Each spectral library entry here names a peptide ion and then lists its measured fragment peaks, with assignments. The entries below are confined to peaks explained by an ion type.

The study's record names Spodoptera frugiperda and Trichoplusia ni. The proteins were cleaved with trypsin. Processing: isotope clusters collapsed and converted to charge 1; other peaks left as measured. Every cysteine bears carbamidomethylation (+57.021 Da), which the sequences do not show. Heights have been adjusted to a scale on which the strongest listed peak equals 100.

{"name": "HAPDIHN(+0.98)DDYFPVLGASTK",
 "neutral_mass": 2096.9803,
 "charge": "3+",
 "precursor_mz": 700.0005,
 "peaks": [[110.072, 100, "H immonium"], [120.081, 55, "F immonium"], [129.103, 44, "y1-H2O"], [130.087, 21, "y1-NH3"], [136.076, 68, "Y immonium"], [147.113, 38, "y1"], [169.134, 14, "internal PV-CO"], [171.113, 10, "internal LG"], [181.109, 39, "a2"], [197.129, 16, "internal PV"], [209.104, 93, "b2"], [242.150, 16, "internal LGA"], [421.184, 12, "b4"], [463.251, 22, "y5"], [534.267, 15, "b5"], [576.337, 22, "y6"], [772.457, 51, "y8"], [1016.408, 29, "b9"], [1151.477, 11, "a10"], [1179.472, 19, "b10"], [1427.674, 10, "y13"]]}
Estimated confidence: strong